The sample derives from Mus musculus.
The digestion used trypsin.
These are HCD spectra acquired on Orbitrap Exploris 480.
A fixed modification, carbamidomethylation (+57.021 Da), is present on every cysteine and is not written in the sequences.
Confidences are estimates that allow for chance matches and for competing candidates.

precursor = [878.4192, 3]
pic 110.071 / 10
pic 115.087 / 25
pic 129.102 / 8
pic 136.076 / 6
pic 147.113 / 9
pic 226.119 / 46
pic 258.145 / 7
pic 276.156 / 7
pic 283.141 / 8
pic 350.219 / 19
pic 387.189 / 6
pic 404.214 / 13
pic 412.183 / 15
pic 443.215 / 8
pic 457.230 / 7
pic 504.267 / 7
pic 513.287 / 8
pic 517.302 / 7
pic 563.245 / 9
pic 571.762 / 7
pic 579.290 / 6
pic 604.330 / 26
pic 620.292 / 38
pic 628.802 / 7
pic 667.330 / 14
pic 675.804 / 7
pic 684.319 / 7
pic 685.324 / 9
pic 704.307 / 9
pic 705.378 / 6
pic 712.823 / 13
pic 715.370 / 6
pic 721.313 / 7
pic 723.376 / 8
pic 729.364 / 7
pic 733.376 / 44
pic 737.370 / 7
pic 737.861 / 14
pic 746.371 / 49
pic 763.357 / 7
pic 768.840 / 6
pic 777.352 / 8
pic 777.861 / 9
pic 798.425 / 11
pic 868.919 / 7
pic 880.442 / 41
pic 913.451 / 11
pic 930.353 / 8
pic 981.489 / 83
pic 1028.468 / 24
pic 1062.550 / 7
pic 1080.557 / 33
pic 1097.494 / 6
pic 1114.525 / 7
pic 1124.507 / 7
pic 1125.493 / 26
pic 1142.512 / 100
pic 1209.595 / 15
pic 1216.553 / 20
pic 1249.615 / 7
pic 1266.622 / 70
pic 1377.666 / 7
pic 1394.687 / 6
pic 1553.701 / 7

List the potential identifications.
#1 VLHYGDLDDNPQGEVTFESLQEK [confident]

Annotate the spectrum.
147.113 [y1 +K]; 276.156 [y2 +E]; 404.214 [y3 +Q]; 517.302 [y4 +L]; 604.330 [y5 +S]; 733.376 [y6 +E]; 880.442 [y7 +F]; 981.489 [y8 +T]; 1080.557 [y9 +V]; 1209.595 [y10 +E]; 1266.622 [y11 +G]; 1394.687 [y12 +Q]; 746.371 [y13^2 +P]; 350.219 [b3 +VLH]; 513.287 [b4 +Y]; 685.324 [b6 +GD]; 798.425 [b7 +L]; 913.451 [b8 +D]; 457.230 [b8^2]; 1028.468 [b9 +D]; 1142.512 [b10 +N]; 571.762 [b10^2]; 620.292 [b11^2 +P]; 684.319 [b12^2 +Q]; 712.823 [b13^2 +G]; 1553.701 [b14 +E]; 777.352 [b14^2]; 129.102 [y1-18]; 258.145 [y2-18]; 387.189 [y3-17]; 715.370 [y6-18]; 1062.550 [y9-18]; 1249.615 [y11-17]; 1377.666 [y12-17]; 737.370 [y13-18^2]; 737.861 [y13-17^2]; 667.330 [b6-18]; 1124.507 [b10-18]; 1125.493 [b10-17]; 563.245 [b10-17^2]; 675.804 [b12-17^2]; 704.307 [b13-17^2]; 768.840 [b14-17^2]; 1114.525 [a10]; 226.119 [int PQ]; 283.141 [int PQG]; 412.183 [int PQGE]; 110.071 [imm. H]; 136.076 [imm. Y]

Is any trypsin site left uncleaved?
None.